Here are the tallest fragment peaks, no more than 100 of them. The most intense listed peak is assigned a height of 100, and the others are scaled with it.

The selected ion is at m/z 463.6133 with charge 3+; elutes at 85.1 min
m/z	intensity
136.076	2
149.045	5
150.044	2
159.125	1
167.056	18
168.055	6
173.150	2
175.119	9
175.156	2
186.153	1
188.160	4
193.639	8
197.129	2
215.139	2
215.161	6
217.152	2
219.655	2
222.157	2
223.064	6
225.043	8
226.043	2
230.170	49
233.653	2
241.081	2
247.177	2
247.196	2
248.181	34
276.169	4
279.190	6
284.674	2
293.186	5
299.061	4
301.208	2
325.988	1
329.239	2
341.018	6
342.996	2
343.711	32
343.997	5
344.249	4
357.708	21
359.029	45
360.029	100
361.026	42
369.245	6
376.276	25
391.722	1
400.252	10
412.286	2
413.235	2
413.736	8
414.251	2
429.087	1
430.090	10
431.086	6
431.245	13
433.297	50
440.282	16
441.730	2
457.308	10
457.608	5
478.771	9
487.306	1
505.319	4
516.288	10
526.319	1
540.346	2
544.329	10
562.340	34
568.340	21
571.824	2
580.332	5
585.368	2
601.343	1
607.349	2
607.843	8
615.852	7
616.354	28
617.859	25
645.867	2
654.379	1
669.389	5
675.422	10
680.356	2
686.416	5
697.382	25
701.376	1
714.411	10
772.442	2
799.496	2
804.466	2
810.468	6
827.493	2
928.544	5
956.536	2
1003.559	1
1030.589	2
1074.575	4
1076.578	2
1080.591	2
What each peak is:
- y1 +K(+229.16), 376.276
- y2 +G, 433.297
- y2++, 217.152
- y3 +E, 562.340
- y4 +L, 675.422
- y5 +E, 804.466
- y7 +AQ, 1003.559
- b1++ +(+229.16)-R, 193.639
- b2 +A, 457.308
- b3 +Q, 585.368
- b3++, 293.186
- b4 +E, 714.411
- b4++, 357.708
- b5 +L, 827.493
- b5++, 414.251
- b6 +E, 956.536
- b6++, 478.771
- y3-H2O, 544.329
- b2-NH3, 440.282
- b3-NH3, 568.340
- b3-NH3++, 284.674
- b4-NH3, 697.382
- b5-NH3, 810.468
- a4, 686.416
- a5, 799.496
- a6, 928.544
- prec-H2O+++, 457.608
- whole tag, 230.170
Best hit: (+229.16)-RAQELEGK(+229.16)
Est. probability: 0.99
Also possible: none found
Formula: C54[13C]8H107N15[15N]2O18
Calculated monoisotopic mass: 1387.8189 Da
Mass error: -0.6 ppm
Backbone bonds with an ion: 7 of 7
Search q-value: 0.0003
Taxon: Homo sapiens

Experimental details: Species: Homo sapiens. Proteins were digested with trypsin. Instrument used: Q Exactive. Fragmentation used: HCD.